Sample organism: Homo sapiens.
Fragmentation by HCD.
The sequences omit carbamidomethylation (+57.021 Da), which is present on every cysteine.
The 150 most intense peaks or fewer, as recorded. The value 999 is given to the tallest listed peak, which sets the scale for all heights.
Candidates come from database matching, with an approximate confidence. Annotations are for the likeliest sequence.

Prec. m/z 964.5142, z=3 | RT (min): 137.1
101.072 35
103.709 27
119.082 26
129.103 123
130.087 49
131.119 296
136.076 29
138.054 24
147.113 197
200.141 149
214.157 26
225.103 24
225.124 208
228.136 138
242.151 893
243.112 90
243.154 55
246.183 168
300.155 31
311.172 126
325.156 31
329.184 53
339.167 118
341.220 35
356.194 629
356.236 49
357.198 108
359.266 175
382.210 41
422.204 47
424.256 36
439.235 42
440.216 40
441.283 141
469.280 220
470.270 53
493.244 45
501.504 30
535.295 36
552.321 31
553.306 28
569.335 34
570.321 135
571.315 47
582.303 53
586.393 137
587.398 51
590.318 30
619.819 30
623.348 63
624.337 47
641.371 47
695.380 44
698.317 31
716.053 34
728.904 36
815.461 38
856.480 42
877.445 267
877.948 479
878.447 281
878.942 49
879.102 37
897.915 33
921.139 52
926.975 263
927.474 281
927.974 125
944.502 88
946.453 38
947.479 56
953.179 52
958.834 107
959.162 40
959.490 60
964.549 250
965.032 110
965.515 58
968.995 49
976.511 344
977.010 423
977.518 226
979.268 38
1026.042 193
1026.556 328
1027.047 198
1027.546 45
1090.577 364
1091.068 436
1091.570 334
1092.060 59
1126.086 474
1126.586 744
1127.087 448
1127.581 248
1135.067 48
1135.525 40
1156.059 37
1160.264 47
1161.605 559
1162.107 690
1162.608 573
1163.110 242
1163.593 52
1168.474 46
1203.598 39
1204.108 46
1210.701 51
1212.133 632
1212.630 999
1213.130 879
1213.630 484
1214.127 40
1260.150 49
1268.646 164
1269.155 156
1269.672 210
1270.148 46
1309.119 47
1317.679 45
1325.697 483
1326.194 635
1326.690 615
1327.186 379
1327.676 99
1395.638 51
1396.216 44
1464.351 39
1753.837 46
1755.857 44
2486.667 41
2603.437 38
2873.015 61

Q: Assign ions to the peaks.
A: 1212.630 (y22²⁺ 13C) | 242.151 (b2) | 1213.130 (y22²⁺ 13C2) | 1126.586 (y20²⁺ 13C) | 1162.107 (y21²⁺ 13C) | 1326.194 (y24²⁺ 13C) | 1212.133 (y22²⁺) | 356.194 (b3) | 1326.690 (y24²⁺ 13C2) | 1162.608 (y21²⁺ 13C2) | 1161.605 (y21²⁺) | 1213.630 (y22²⁺ 13C3) | 1325.697 (y24²⁺) | 877.948 (y15²⁺ 13C) | 1126.086 (y20²⁺) | 1127.087 (y20²⁺ 13C2) | 977.010 (y17²⁺ 13C) | 1327.186 (y24²⁺ 13C3) | 1090.577 (y19²⁺) | 976.511 (y17²⁺) | 878.447 (y15²⁺ 13C2) | 927.474 (y16²⁺ 13C) | 877.445 (y15²⁺) | 926.975 (y16²⁺) | 1127.581 (y20²⁺ 13C3) | 1163.110 (y21²⁺ 13C3) | 977.518 (y17²⁺ 13C2) | 469.280 (b4) | 225.124 (b2-NH3) | 147.113 (y1) | 1026.042 (y18²⁺) | 359.266 (y3) | 246.183 (y2) | 200.141 (int. NL-CO) | 441.283 (a4) | 228.136 (int. NL) | 586.393 (y5) | 570.321 (b5) | 311.172 (int. NLT-H2O) | 927.974 (y16²⁺ 13C2) | 129.103 (y1-H2O) | 339.167 (b3-NH3) | 357.198 (b3 13C) | 958.834 (p-NH3³⁺) | 243.112 (int. QN) | 944.502 (y8) | 623.348 (b6-H2O) | 959.490 (p-NH3³⁺ 13C2) | 243.154 (b2 13C) | 329.184 (int. NLT) | 587.398 (y5 13C) | 1260.150 (y23-NH3²⁺) | 878.942 (y15²⁺ 13C3) | 130.087 (y1-NH3) | 641.371 (b6) | 624.337 (b6-NH3) | 1204.108 (y22-NH3²⁺ 13C) | 695.380 (b7-NH3) | 959.162 (p-NH3³⁺ 13C) | 1203.598 (y22-NH3²⁺) | 815.461 (y7) | 341.220 (int. QVI) | 101.072 (immonium Q) | 552.321 (b5-H2O) | 300.155 (int. AEV) | 553.306 (b5-NH3) | 214.157 (a2)

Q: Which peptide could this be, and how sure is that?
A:
- LQNLTAAEVVVPRDQTPDENDQVIVK (0.99)

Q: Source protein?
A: Insulin-like growth factor 2 mRNA-binding protein 1 (IGF2BP1, Q9NZI8), residues 513 to 538.

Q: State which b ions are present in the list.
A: b2, b3, b4, b5 and b6.

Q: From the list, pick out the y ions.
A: y1, y2, y3, y5, y7, y8, y15, y16, y17, y18, y19, y20, y21, y22 and y24.